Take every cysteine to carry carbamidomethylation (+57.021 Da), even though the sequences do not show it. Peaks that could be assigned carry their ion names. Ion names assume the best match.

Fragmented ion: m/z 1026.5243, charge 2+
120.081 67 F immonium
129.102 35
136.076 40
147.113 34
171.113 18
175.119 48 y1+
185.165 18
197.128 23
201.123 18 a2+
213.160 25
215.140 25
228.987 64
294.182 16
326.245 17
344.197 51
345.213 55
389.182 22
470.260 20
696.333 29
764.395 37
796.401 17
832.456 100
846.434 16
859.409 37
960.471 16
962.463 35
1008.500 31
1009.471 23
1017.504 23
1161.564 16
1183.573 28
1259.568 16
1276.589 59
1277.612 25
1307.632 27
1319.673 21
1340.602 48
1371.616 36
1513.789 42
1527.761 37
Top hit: DIAEATKRVSAMLNEFTR
Reliability: 30%
Lower-ranked matches: GIVANNSAHLGAAIDIDASDK [10%]
Precursor neutral mass: 2051.034 Da

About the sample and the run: The sample: organism: Metallosphaera javensis; material: whole cells; treatment: none (host monoculture). Protein cleavage by trypsin. Spectra were acquired by HCD fragmentation; the instrument was Orbitrap Exploris 480.